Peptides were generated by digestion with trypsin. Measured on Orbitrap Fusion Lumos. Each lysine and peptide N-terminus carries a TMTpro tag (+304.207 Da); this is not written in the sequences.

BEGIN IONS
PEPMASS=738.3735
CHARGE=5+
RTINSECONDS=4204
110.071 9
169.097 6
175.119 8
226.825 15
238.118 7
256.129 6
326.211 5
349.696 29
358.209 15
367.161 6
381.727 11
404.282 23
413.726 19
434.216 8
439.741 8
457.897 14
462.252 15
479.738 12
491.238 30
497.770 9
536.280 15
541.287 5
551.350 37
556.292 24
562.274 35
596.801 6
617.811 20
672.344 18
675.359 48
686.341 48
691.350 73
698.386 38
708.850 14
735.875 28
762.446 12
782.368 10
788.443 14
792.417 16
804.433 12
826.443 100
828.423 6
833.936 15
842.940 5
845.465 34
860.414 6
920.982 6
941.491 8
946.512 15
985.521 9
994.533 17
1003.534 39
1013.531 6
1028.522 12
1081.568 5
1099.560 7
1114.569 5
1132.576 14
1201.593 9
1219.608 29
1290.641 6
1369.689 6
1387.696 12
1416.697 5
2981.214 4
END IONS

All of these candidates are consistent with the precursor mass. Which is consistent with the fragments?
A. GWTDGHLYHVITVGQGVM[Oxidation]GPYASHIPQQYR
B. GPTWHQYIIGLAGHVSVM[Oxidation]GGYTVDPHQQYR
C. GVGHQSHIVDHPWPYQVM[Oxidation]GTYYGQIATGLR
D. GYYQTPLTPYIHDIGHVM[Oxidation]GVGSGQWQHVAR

Option A.

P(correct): 0.99
Fragment annotation: {"imm(H)": 110.071, "y(1)": 175.119, "b(9)(3+)": 457.897, "b(6)(2+)": 479.738, "b(7)(2+)": 536.280, "b(8)(2+)": 617.811, "b(9)(2+)": 686.341, "y(5)": 691.350, "y(12)(2+)": 708.850, "b(10)(2+)": 735.875, "y(13)(2+)": 782.368, "b(11)(2+)": 792.417, "y(6)": 804.433, "b(12)-18(2+)": 833.936, "b(12)(2+)": 842.940, "y(15)(2+)": 860.414, "b(14)(2+)": 920.982, "y(7)": 941.491, "b(16)(2+)": 1013.531, "y(8)": 1028.522, "y(9)": 1099.560, "y(12)": 1416.697}
Probable second peptide in the scan: VFM[Oxidation]QPASEGTGIIAGGAMR, charge 3, m/z 738.38; its peaks: y(4) 434.216, y(5) 491.238, b(2) 551.350, y(6) 562.274, y(7) 675.359, b(3) 698.386, y(8) 788.443, b(4) 826.443, y(9) 845.465, y(10) 946.512, b(6) 994.533, y(11) 1003.534, b(7) 1081.568, y(12) 1132.576, y(13) 1219.608, y(14) 1290.641, y(15) 1387.696